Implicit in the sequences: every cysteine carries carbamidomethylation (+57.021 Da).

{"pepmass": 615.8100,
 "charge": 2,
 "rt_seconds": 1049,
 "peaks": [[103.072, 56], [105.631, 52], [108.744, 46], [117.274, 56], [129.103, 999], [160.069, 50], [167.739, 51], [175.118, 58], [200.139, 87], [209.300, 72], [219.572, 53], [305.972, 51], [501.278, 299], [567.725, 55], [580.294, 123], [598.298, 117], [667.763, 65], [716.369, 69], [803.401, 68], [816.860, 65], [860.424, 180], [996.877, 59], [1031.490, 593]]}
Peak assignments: 175.118 = y1+, 501.278 = y5+, 716.369 = y7+, 803.401 = y8+, 860.424 = y9+, 1031.490 = y11+, 580.294 = y12++, 200.139 = b2+
Ranking:
1) AKGNGSSQPGTAR	90%
Mods: none; Formula: C48H83N19O19; Precursor error: -4.7 ppm; Matched intensity: 44%; Bonds covered: 7 of 12; Taxon: Homo sapiens

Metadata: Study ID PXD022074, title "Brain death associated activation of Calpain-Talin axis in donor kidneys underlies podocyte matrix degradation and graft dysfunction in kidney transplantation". Taxon: Homo sapiens. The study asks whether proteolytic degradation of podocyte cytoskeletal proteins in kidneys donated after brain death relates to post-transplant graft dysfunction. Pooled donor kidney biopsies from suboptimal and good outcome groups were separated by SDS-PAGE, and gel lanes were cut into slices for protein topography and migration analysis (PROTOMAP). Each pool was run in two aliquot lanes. The digesting enzyme was trypsin. Which instrument? Q Exactive HF.